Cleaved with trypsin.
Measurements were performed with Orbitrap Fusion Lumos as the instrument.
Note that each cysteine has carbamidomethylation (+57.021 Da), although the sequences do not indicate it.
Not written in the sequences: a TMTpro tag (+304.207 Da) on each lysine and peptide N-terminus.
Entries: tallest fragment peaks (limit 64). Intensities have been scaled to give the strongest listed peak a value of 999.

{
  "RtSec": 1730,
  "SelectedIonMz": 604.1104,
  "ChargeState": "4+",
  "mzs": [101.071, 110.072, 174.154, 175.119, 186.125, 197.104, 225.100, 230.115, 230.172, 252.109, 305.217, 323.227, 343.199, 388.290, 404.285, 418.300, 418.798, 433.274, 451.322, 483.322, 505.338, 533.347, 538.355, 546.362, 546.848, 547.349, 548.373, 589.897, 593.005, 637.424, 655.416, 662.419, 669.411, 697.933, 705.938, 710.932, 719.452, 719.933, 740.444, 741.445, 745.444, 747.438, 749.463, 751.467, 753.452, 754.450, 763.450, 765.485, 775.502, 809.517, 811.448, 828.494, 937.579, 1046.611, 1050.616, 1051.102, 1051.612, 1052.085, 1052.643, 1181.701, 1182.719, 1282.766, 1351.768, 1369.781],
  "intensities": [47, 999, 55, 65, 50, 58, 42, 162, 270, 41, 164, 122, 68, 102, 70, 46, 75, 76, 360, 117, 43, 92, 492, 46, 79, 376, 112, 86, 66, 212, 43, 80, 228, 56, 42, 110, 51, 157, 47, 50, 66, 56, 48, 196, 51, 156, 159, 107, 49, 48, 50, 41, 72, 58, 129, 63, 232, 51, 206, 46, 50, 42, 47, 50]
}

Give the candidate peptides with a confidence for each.
VKEQLMTSHNVSK [high]

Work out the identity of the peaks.
101.071 Imm-Q
110.072 Imm-H
197.104 int(SH-28)
225.100 int(SH)
252.109 int(HN)
305.217 cleaved tag
404.285 b1
418.798 b2^2
451.322 y1
483.322 b3^2
538.355 y2
547.349 b4^2
593.005 b10^3
637.424 y3
669.411 b6^2
710.932 b7-18^2
719.933 b7^2
751.467 y4
754.450 b8-18^2
763.450 b8^2

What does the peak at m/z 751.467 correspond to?
At m/z 751.467: y4, corresponding to the last 4 residues (NVSK), charge 1+.

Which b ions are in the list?
b1, b2, b3, b4, b6, b7, b8 and b10.